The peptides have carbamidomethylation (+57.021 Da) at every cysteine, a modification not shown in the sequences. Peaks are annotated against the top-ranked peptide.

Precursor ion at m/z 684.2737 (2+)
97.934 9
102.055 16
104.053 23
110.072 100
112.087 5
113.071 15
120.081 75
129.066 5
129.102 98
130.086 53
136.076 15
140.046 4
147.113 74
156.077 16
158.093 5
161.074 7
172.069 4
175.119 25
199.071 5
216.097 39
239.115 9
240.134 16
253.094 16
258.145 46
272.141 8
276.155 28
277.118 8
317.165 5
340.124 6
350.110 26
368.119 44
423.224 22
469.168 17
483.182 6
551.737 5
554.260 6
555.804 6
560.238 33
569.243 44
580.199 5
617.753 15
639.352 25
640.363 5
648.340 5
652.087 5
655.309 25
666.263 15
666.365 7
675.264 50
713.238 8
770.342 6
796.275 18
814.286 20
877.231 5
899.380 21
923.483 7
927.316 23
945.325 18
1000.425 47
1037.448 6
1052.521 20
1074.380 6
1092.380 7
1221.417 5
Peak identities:
y(1) 147.113
y(2) 276.155
y(3) 423.224
y(4) 554.260
y(5) 655.309
y(6) 770.342
y(7) 899.380
y(8) 1000.425
y(9)^2+ 569.243
b(3) 368.119
b(4) 469.168
b(6) 713.238
b(7) 814.286
b(8) 945.325
b(9) 1092.380
y(1)-H2O 129.102
y(1)-NH3 130.086
y(2)-H2O 258.145
y(9)-H2O^2+ 560.238
y(10)-H2O^2+ 617.753
b(3)-H2O 350.110
b(5)-H2O 580.199
b(7)-H2O 796.275
b(8)-H2O 927.316
b(9)-H2O 1074.380
a(3) 340.124
prec-H2O^2+ 675.264
internal HT 239.115
internal DH 253.094
internal FE 277.118
internal DHTE 483.182
immonium E 102.055
immonium M 104.053
immonium H 110.072
immonium F 120.081
Likeliest peptide: DDHTEDTMFEK
ID confidence: 99%
Modifications: none
Theoretical neutral mass: 1366.5347 Da
Protein's organism: Nematostella vectensis

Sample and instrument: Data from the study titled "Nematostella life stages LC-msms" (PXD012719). The sample was obtained from Nematostella vectensis. Proteins were proteolysed with trypsin. The spectra come from Q Exactive, and fragmentation was by HCD.